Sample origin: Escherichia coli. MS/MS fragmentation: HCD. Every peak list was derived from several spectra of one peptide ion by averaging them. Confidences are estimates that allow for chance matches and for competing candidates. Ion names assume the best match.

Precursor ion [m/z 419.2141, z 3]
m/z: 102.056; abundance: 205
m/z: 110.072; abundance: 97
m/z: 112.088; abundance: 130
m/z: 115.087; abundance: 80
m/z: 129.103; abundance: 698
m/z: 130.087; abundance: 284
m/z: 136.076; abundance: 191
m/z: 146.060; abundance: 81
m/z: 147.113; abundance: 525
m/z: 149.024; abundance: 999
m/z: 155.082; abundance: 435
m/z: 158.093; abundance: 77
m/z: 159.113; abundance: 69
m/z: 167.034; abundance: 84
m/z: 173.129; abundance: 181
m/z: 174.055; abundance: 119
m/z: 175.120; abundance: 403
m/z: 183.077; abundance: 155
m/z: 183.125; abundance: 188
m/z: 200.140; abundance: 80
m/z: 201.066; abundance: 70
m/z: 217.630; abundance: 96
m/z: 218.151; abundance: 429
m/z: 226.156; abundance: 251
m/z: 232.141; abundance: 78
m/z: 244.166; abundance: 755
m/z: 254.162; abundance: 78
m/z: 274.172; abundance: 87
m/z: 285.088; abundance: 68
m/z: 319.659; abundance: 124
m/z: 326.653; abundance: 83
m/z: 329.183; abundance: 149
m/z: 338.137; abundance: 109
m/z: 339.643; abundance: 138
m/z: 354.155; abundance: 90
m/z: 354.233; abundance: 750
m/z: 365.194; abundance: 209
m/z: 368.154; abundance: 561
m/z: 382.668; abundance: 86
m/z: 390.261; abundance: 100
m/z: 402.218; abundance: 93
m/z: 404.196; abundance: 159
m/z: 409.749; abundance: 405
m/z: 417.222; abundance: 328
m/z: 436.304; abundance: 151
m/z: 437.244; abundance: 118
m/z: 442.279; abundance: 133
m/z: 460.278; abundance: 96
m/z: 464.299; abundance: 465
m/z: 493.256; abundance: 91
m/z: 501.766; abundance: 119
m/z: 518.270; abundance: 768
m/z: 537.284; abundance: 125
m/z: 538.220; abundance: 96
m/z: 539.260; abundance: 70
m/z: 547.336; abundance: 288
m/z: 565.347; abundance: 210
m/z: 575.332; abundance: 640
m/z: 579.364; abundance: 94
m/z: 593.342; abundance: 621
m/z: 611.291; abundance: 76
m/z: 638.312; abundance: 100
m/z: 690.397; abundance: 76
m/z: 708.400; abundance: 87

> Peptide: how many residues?
Peptide length = 11 residues.

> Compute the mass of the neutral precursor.
1254.620 Da. Working: subtract the proton mass 1.00728 from the m/z, then multiply by 3.

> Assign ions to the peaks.
102.056 = imm. E | 112.088 = imm. R-NH3 | 129.103 = y1-H2O | 130.087 = y1-NH3 | 147.113 = y1 | 155.082 = a2 | 183.077 = b2 | 200.140 = y2-H2O | 218.151 = y2 | 329.183 = y3-H2O | 437.244 = y7 2+ | 460.278 = y4 | 493.256 = y8-NH3 2+ | 501.766 = y8 2+ | 537.284 = y9 2+ | 539.260 = b5

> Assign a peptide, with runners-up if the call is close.
E(pyro)AAERQELEAK, 0.99